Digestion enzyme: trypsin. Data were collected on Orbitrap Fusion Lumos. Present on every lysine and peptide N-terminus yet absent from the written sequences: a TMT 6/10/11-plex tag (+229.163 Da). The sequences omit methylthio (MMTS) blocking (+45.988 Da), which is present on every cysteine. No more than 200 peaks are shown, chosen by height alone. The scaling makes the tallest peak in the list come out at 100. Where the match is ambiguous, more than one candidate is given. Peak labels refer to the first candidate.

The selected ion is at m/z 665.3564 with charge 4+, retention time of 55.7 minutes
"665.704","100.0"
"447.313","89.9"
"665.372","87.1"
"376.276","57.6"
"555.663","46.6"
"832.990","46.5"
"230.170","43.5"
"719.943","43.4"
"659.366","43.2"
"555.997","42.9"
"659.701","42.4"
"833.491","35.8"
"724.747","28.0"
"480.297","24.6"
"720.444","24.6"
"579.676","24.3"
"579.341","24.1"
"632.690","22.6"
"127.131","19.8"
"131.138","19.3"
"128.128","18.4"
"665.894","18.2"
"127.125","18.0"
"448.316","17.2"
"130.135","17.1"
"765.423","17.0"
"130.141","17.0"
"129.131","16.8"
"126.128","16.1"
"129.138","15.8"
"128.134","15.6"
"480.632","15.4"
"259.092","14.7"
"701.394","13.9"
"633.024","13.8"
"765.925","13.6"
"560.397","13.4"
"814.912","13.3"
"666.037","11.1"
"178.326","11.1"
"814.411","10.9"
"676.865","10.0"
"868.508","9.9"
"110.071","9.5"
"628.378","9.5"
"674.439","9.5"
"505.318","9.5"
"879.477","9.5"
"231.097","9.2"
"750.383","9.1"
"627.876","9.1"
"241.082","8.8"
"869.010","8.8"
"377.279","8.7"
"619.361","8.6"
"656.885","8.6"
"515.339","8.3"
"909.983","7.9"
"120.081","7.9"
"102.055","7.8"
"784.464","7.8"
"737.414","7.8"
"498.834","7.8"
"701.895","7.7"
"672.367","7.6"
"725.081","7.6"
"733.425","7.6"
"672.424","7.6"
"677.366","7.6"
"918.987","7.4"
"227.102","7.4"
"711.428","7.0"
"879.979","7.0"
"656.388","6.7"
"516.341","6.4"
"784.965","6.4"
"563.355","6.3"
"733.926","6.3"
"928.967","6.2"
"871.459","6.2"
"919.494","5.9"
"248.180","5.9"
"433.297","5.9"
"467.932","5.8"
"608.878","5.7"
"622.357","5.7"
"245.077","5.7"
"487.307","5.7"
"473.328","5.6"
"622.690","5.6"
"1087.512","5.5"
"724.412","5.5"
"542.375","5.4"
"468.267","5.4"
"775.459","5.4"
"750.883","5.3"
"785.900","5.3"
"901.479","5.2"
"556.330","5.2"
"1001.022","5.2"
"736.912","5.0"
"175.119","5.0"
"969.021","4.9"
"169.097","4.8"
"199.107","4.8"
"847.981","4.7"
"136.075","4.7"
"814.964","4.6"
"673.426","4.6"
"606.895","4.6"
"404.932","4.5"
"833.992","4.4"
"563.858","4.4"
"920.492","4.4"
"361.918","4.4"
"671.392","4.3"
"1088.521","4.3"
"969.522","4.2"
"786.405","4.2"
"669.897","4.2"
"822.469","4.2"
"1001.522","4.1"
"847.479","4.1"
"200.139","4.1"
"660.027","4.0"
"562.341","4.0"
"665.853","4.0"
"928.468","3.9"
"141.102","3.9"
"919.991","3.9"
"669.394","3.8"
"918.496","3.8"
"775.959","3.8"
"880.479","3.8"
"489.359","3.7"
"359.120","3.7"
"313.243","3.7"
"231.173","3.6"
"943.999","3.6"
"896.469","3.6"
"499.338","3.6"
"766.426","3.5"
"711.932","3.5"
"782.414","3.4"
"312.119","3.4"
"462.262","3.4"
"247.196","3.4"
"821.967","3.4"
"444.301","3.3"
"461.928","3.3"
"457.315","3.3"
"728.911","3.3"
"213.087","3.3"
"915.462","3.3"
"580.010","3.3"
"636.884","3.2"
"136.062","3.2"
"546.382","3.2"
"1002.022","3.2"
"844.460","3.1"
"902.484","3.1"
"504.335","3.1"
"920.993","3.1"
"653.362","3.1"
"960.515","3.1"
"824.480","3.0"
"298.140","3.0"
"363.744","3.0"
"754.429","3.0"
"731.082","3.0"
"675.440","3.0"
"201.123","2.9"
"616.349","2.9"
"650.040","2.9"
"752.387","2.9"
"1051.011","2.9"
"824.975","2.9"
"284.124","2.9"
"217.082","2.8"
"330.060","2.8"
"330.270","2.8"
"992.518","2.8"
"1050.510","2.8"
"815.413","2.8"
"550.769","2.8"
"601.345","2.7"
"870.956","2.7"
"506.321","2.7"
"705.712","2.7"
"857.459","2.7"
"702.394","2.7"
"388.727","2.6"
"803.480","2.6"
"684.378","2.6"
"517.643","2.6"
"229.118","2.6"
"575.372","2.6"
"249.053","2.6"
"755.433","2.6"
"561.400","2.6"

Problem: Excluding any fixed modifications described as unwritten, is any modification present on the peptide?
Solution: Yes, as follows: phosphorylation on T5 and oxidation on M8.

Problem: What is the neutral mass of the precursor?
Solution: The expression (m/z − 1.00728) × 4 evaluates to 2657.396 Da.

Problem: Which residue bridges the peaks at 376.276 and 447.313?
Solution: Between the peaks lies a gap of 71.037, matching alanine (A), for which the residue mass is 71.037.

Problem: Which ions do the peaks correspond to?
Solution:
447.31 → y2
376.28 → y1
230.17 → tag ion
127.13 → reporter
131.14 → reporter
128.13 → reporter
127.13 → reporter
448.32 → y2 13C
130.14 → reporter
765.42 → b10-H3PO4²⁺
130.14 → reporter
129.13 → reporter
126.13 → reporter
129.14 → reporter
128.13 → reporter
701.39 → b8-H3PO4²⁺
765.93 → b10-H3PO4²⁺ 13C
560.40 → y3
814.91 → b10²⁺ 13C
814.41 → b10²⁺
676.87 → b7²⁺
628.38 → b7-H3PO4²⁺ 13C
674.44 → y4
879.48 → b12-H3PO4²⁺
750.38 → b8²⁺
627.88 → b7-H3PO4²⁺
377.28 → y1 13C
102.06 → imm E
737.41 → b9-H3PO4²⁺ 13C
498.83 → b5-H3PO4²⁺
701.90 → b8-H3PO4²⁺ 13C
677.37 → b7²⁺ 13C
879.98 → b12-H3PO4²⁺ 13C
563.36 → b6-H3PO4²⁺
928.97 → b12²⁺ 13C
750.88 → b8²⁺ 13C
785.90 → b9²⁺
901.48 → y6-NH3
1001.02 → b14-H3PO4²⁺
736.91 → b9-H3PO4²⁺
563.86 → b6-H3PO4²⁺ 13C
786.41 → b9²⁺ 13C
822.47 → b11-H3PO4²⁺ 13C
1001.52 → b14-H3PO4²⁺ 13C
928.47 → b12²⁺
880.48 → b12-H3PO4²⁺ 13C2
359.12 → internal DEN
231.17 → tag ion 13C
944.00 → b13-H3PO4²⁺
499.34 → b5-H3PO4²⁺ 13C
766.43 → b10-H3PO4²⁺ 13C2
821.97 → b11-H3PO4²⁺
457.32 → b4²⁺
1002.02 → b14-H3PO4²⁺ 13C2
902.48 → y6-NH3 13C
675.44 → y4 13C
815.41 → b10²⁺ 13C2
870.96 → b11²⁺
702.39 → b8-H3PO4²⁺ 13C2
803.48 → y5
561.40 → y3 13C

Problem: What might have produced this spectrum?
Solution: VKNLT[+79.9663]EEM[+15.9949]AGLDENIAK, 0.99

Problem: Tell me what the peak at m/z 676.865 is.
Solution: m/z 676.865 is identified as b7²⁺, representing the first 7 residues (VKNLTEE), charge 2+.